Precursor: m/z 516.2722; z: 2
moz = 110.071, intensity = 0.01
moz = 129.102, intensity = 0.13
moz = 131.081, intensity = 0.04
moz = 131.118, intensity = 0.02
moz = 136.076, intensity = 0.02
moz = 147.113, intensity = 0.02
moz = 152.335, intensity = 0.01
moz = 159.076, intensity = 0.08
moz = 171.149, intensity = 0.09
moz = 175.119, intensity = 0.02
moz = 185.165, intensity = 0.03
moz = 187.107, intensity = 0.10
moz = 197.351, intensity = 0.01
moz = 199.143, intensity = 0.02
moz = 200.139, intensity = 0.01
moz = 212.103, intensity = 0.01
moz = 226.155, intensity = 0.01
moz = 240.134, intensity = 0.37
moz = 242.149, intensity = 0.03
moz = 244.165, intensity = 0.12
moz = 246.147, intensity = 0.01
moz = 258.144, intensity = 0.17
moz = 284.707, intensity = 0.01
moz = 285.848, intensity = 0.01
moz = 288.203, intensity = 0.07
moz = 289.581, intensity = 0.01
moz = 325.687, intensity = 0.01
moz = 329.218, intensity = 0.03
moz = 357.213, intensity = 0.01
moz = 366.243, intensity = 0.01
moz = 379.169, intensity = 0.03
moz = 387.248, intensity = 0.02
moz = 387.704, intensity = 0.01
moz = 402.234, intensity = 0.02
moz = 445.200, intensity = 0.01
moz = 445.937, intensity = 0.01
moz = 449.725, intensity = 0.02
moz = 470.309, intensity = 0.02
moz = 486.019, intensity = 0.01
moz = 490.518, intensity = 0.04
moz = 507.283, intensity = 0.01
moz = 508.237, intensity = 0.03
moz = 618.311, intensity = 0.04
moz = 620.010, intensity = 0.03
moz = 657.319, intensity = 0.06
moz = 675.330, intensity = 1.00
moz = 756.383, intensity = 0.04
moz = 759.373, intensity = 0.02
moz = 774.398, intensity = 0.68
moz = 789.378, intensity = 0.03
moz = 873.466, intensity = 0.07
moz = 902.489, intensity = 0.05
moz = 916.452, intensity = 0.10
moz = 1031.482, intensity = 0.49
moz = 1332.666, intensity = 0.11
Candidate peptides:
1) ASVVGTDGTPK (99%)
Molecular formula: C43H74N12O17
Calculated monoisotopic mass: 1030.5295 Da
Precursor mass error: +0.3 ppm
Explained intensity: 70%
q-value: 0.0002
From protein: Signal-induced proliferation-associated 1-like protein 1 (SIPA1L1, O43166)
Observed mass: 1030.530 Da
Stretches of unproven order: A1-S2, T6-D7, G8-T9
Peak labels:
129.10,y1-18
131.08,a2
147.11,y1
159.08,b2
171.15,VV-28 internal
187.11,SV internal
199.14,VV internal
226.16,y2-18
240.13,b3-18
244.17,y2
258.14,b3
329.22,a4
357.21,b4
387.70,y8^2
402.23,y4
618.31,y6
657.32,y7-18
675.33,y7
756.38,y8-18
774.40,y8
873.47,y9

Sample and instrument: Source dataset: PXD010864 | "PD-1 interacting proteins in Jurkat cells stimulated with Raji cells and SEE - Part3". Taxon: Homo sapiens. Conditions of this sample: strain: Jurkat T cells with Raji B cells; material: cell lysate; extract: Strep-Tactin affinity purification of PD-1 complexes. Protein digestion was performed with trypsin. The mass spectrometer was Orbitrap Fusion Lumos. Fragments with a clear isotope pattern were recalculated as singly charged ions.